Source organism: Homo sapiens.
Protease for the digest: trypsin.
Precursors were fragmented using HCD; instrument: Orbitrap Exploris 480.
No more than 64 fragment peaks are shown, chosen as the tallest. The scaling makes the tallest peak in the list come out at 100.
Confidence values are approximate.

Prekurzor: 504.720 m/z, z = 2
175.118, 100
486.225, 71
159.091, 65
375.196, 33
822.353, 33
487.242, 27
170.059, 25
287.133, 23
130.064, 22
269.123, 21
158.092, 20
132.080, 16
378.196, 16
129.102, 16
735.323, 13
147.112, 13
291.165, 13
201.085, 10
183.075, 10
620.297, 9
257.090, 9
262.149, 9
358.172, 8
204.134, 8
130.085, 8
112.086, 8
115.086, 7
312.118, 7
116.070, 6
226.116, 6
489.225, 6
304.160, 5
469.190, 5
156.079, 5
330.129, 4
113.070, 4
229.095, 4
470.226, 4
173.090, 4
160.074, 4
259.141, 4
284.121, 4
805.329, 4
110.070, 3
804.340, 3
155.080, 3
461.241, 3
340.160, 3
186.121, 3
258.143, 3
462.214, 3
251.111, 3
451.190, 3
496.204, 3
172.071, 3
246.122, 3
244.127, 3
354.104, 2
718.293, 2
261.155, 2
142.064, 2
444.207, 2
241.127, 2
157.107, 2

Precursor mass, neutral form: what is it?
Evaluating 2 × (m/z − 1.00728) gives 1007.425 Da.

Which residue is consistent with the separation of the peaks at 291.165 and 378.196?
With a residue mass of 87.032, serine (S) matches the gap of 87.031.

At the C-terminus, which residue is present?
Lysine, written K.

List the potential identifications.
WSDNQSSGK [firm]

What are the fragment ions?
Imm-W (159.091) | y8+ (822.353) | y4+ (378.196) | y1-H2O+ (129.102) | y7+ (735.323) | y1+ (147.112) | y3+ (291.165) | y6+ (620.297) | y2+ (204.134) | y1-NH3+ (130.085) | y5-NH3+ (489.225) | y8-NH3+ (805.329) | y8-H2O+ (804.340) | y2-H2O+ (186.121) | precursor-NH3++ (496.204) | a2+ (246.122) | y7-NH3+ (718.293)